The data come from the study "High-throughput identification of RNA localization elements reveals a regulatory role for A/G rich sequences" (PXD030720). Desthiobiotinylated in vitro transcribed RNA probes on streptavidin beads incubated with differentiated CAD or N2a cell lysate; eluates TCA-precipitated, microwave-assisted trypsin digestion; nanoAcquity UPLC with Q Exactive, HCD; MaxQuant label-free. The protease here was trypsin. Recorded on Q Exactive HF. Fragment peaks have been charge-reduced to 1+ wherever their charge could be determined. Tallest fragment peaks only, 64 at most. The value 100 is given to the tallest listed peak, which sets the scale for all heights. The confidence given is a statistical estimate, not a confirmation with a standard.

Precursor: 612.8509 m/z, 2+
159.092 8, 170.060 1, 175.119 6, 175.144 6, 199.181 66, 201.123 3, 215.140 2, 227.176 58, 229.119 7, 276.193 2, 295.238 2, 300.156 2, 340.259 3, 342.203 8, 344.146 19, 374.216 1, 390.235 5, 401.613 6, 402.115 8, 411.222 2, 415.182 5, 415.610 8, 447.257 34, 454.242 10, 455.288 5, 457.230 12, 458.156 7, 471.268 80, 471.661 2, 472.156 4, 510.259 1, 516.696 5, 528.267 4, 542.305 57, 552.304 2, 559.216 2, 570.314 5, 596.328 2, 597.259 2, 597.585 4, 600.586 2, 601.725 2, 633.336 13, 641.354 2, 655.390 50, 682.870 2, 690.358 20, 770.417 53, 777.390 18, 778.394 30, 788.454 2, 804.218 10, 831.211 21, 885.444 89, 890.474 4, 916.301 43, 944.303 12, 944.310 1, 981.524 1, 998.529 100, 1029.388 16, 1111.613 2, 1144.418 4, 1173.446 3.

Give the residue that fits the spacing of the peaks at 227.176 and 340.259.
Measured gap 113.083 versus residue mass 113.084: a match to leucine or isoleucine (L/I).

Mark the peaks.
175.119 = y(1); 374.216 = y(3); 471.268 = y(4); 542.305 = y(5); 655.390 = y(6); 770.417 = y(7); 885.444 = y(8); 998.529 = y(9); 1111.613 = y(10); 227.176 = b(2); 340.259 = b(3); 455.288 = b(4); 570.314 = b(5); 454.242 = y(4)-NH3; 552.304 = b(5)-H2O; 199.181 = a(2); 201.123 = internal-LD-CO; 229.119 = internal-LD; 300.156 = internal-DLA; 342.203 = internal-LLD; 344.146 = internal-LDD; 415.182 = internal-DDLA; 457.230 = internal-LLDD

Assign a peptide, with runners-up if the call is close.
LLLDDLAPAQR (99%)